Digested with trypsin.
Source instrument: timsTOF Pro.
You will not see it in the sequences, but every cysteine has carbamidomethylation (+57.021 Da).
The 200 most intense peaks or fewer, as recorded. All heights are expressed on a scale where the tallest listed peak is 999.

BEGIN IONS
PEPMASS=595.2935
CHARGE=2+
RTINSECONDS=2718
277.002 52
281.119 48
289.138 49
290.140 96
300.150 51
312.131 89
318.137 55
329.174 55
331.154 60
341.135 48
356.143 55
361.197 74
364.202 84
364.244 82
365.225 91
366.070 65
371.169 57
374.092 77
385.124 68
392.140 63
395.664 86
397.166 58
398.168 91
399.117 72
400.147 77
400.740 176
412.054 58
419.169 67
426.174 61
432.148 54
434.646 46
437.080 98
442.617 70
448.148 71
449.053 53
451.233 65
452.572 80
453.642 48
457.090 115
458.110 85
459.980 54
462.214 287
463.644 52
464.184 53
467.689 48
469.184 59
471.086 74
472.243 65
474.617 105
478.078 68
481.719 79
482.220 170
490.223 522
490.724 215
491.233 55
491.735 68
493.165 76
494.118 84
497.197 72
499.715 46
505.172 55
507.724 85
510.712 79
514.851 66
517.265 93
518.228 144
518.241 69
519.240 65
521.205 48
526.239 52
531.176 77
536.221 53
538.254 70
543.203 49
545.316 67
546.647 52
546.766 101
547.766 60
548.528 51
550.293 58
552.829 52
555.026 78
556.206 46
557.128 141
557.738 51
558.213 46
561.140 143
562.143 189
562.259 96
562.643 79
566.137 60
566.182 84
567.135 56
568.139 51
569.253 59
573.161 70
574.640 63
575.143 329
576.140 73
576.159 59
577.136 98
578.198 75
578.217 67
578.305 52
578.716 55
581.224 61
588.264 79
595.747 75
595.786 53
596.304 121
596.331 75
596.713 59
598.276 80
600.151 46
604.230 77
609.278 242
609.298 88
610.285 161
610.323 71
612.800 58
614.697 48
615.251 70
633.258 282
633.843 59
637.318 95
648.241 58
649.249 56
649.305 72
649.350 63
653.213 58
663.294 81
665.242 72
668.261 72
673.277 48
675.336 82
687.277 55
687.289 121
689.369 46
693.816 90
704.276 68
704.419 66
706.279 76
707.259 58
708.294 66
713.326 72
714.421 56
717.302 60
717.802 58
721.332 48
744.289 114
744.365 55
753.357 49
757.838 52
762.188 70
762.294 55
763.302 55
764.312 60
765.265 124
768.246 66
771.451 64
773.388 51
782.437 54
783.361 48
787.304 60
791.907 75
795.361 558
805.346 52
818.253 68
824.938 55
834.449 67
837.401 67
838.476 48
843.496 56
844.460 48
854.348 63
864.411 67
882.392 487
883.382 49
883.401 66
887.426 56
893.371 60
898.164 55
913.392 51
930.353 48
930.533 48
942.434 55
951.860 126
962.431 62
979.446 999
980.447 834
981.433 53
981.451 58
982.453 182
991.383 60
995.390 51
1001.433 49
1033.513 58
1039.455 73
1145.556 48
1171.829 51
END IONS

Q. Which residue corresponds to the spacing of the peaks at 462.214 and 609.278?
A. The peaks are 147.064 apart, matching phenylalanine (F) with residue mass 147.068.

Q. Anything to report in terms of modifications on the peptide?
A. Negative.

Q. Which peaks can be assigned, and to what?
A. y4 (462.21), y5 +F (609.28), y6 +W (795.36), y7 +S (882.39), y8 +P (979.45), y8++ (490.22), y9++ +L (546.77), y3-H2O (329.17), y8-NH3++ (481.72), y9-NH3++ (538.25), int. PSW (371.17), int. FDE (392.14), int. WFDE (578.22), int. PSWFD (633.26), y8++ isotope (490.72), y5 isotope (610.29), y7 isotope (883.40), y8 isotope (980.45), y8 2nd isotope (981.45)

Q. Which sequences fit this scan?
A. PLPSWFDEAK [secure, 99%]

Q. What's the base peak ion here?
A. The ion y8 accounts for m/z 979.446: the last 8 residues (PSWFDEAK), charge 1+.

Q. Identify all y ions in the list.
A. y4, y5, y6, y7, y8 and y9.

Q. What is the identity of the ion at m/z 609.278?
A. Identity of m/z 609.278: y5 - the last 5 residues (FDEAK), charge 1+.

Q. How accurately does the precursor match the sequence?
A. Taking 595.2980 as the calculated m/z, the error equals -7.6 ppm.